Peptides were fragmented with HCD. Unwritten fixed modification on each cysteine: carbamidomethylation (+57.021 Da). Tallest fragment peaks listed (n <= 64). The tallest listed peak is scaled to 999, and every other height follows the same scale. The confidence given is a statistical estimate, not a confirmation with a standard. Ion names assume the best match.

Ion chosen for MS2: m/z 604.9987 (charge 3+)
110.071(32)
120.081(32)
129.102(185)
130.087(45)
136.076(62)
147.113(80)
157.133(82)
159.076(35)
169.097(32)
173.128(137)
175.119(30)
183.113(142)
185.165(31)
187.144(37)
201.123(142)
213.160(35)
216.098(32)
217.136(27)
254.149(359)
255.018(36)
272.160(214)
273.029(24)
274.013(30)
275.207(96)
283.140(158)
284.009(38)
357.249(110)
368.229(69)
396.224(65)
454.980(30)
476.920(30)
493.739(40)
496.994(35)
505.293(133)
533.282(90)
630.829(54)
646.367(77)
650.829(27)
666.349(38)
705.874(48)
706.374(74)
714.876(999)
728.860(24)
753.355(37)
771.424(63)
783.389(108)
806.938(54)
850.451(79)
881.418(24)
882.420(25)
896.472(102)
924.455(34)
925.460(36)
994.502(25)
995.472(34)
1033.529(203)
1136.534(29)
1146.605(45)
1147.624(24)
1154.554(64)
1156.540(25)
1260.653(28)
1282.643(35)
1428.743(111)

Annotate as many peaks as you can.
110.071 imm(H) | 129.102 y1-H2O | 130.087 y1-NH3 | 136.076 imm(Y) | 147.113 y1 | 159.076 int. SA | 169.097 int. PA | 173.128 a2 | 183.113 b2-H2O | 201.123 b2 | 254.149 b3-H2O | 272.160 b3 | 275.207 y2 | 283.140 int. PAN | 396.224 int. IPAN | 505.293 y4 | 533.282 int. PANIH | 630.829 y10++ | 646.367 int. PANIHI | 666.349 y11++ | 705.874 y12-H2O++ | 706.374 y12-H2O++ 13C | 714.876 y12++ | 771.424 y13++ | 783.389 y6 | 806.938 y14++ | 850.451 y15++ | 896.472 y7 | 1033.529 y8 | 1146.605 y9 | 1260.653 y10 | 1428.743 y12

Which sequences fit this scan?
1) ISAIPANIHIYDTEKK (confidence 0.99)

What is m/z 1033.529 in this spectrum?
The ion observed at m/z 1033.529 is y8. It represents the last 8 residues (HIYDTEKK), charge 1+.